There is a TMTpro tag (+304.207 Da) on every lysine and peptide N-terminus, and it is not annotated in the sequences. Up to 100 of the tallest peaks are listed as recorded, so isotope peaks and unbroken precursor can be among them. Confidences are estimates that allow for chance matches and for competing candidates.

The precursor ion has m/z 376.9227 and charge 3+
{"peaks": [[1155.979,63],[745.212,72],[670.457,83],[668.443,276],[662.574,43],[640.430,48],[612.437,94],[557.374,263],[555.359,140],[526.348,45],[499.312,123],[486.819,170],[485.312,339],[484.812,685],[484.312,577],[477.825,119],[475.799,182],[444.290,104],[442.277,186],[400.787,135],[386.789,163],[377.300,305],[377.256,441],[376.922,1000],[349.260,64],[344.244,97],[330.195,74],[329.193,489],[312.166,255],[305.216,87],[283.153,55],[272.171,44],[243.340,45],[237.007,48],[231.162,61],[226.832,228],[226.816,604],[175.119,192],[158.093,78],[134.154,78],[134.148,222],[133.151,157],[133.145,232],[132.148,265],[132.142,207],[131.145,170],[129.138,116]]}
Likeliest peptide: RLLIPGR, probability 99%
Mods: only the fixed ones | Calculated mass: 1127.7464 Da | Precursor error: -0.1 ppm | Matched intensity: 57% | Bonds covered: 5 of 6 | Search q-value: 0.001
Fragment assignments:
376.922  prec+++
329.193  y3
377.256  prec+++ M+1
668.443  y6
132.148  tag reporter
557.374  b2-NH3
312.166  y3-NH3
133.145  tag reporter
134.148  tag reporter
132.142  tag reporter
175.119  y1
442.277  y4
131.145  tag reporter
133.151  tag reporter
555.359  y5
400.787  b4++
477.825  b6++
129.138  tag reporter
344.244  b3++
305.216  intact tag
670.457  b3-NH3
158.093  y1-NH3
134.154  tag reporter
330.195  y3 M+1
231.162  b1++

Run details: The proteins were cleaved with trypsin. What were the spectra measured on? Orbitrap Fusion Lumos.